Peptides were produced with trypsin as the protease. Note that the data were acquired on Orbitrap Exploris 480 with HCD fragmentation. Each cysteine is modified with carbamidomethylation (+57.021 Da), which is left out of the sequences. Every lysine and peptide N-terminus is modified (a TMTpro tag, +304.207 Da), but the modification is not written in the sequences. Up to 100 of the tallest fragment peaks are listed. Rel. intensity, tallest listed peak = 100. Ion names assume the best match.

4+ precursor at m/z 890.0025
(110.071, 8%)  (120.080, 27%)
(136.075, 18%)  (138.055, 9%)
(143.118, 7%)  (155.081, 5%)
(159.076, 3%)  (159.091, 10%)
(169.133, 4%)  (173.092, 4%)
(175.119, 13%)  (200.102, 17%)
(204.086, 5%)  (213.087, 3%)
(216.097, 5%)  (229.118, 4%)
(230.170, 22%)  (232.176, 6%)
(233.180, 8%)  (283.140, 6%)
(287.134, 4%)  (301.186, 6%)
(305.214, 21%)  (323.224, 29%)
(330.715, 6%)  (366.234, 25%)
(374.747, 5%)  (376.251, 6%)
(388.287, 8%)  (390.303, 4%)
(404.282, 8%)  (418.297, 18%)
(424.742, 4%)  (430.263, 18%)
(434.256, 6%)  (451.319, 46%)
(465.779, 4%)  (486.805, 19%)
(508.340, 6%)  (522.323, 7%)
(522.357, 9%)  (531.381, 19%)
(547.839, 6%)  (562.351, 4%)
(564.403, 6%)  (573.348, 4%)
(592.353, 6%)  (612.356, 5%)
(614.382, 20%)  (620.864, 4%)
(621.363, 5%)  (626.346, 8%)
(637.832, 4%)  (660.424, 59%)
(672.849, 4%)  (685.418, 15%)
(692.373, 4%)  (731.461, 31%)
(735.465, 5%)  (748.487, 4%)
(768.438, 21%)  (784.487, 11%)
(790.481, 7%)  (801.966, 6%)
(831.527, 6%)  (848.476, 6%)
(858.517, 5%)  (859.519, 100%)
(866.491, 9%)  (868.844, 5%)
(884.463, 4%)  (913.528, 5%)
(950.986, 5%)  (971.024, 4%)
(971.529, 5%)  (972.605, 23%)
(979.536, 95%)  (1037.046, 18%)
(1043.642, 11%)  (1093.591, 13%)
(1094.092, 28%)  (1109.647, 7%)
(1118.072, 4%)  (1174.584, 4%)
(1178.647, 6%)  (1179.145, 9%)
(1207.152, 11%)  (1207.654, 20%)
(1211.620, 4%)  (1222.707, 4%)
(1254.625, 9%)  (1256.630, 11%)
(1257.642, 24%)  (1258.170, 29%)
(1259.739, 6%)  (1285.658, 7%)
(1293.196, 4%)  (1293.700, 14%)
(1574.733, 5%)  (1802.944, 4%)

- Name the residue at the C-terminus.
  Residue: lysine (K).

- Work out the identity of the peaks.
  859.519 = b5, 979.536 = y14++, 660.424 = b3, 451.319 = y1, 731.461 = b4, 1094.092 = y16++ iso1, 972.605 = b6, 305.214 = cleaved tag, 1207.654 = y19++ iso1, 614.382 = y2, 531.381 = b2, 1037.046 = y15++, 418.297 = b1, 136.075 = imm. Y, 200.102 = internal-AQ, 685.418 = y3, 1093.591 = y16++, 1043.642 = b7, 1207.152 = y19++, 784.487 = y4, 1179.145 = y18++ iso1, 866.491 = y12++, 110.071 = imm. H, 1109.647 = y7, 831.527 = a5, 801.966 = y11++, 1178.647 = y18++, 155.081 = internal-AT-H2O, 216.097 = internal-TGG, 971.529 = y14-NH3++ iso1, 913.528 = y5, 173.092 = internal-AT, 1293.196 = y21++, 229.118 = internal-ID, 287.134 = internal-ATGG, 390.303 = a1, 971.024 = y14-NH3++, 213.087 = internal-DP, 159.076 = internal-TG

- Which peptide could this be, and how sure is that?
    LLEAQIATGGIIDPEESHRLPVEVAYK [99%]